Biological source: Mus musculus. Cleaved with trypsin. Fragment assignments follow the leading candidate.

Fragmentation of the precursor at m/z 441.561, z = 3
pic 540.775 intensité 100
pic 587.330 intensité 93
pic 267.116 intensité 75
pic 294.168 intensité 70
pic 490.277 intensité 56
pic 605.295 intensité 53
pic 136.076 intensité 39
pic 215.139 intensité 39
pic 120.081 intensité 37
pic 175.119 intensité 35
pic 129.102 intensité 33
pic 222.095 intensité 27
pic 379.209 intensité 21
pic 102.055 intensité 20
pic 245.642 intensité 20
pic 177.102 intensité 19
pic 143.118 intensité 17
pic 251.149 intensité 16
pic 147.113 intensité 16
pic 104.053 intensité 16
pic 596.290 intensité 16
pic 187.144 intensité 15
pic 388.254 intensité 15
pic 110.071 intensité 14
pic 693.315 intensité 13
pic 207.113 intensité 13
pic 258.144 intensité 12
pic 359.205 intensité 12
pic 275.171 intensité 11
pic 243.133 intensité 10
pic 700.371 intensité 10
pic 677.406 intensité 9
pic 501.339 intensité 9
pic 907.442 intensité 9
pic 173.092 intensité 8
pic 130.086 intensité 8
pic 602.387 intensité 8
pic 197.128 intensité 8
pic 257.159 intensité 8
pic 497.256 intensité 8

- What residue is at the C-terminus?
  R, that is, arginine.

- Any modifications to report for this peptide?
  No, none to report.

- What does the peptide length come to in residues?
  It contains 11 residues.

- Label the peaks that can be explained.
  540.775 → y9^2
605.295 → y10^2
215.139 → a2
120.081 → immonium F
175.119 → y1
102.055 → immonium E
596.290 → y10-H2O^2
693.315 → b6
359.205 → y6^2
243.133 → b2
700.371 → y6-NH3
497.256 → y8^2

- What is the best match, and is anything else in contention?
  LESFESLRGER 99%
Another precursor seems to contribute: LHQLTETLIQK, 3+, precursor 441.93. Ions: y1 147.113, b2 251.149, y2 275.171, b3 379.209, y3 388.254, y4 501.339, y5 602.387